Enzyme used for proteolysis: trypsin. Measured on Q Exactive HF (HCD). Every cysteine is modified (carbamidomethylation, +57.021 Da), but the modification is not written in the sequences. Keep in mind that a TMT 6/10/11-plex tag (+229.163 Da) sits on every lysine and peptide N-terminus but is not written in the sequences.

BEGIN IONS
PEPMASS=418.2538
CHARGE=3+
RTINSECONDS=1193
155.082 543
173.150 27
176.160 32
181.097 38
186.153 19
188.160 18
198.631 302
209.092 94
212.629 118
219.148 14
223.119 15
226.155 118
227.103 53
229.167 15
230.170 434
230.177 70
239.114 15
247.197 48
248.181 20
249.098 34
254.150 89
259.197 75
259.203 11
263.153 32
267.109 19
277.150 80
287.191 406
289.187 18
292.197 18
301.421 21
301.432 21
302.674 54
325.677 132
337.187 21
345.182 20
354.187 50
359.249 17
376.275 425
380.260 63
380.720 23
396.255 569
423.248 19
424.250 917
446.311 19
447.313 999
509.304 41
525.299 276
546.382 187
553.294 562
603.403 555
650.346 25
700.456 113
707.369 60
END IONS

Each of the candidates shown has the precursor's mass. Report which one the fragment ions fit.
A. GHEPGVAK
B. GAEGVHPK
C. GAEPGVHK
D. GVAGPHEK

A. The b and y ion matches total 14 for A, 2 for B, 2 for C and 2 for D.

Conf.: high, 99%
Annotation:
m/z 155.08: internal PG
m/z 209.09: internal EP-H2O
m/z 212.63: b2^2
m/z 227.10: internal EP
m/z 230.17: cleaved tag
m/z 239.11: internal HE-CO
m/z 249.10: internal HE-H2O
m/z 254.15: internal PGV
m/z 259.20: a1
m/z 267.11: internal HE
m/z 277.15: b3^2
m/z 287.19: b1
m/z 325.68: b4^2
m/z 345.18: b5-H2O^2
m/z 354.19: b5^2
m/z 359.25: y1-NH3
m/z 376.28: y1
m/z 396.26: a2
m/z 424.25: b2
m/z 447.31: y2
m/z 525.30: a3
m/z 546.38: y3
m/z 553.29: b3
m/z 603.40: y4
m/z 650.35: b4
m/z 700.46: y5
m/z 707.37: b5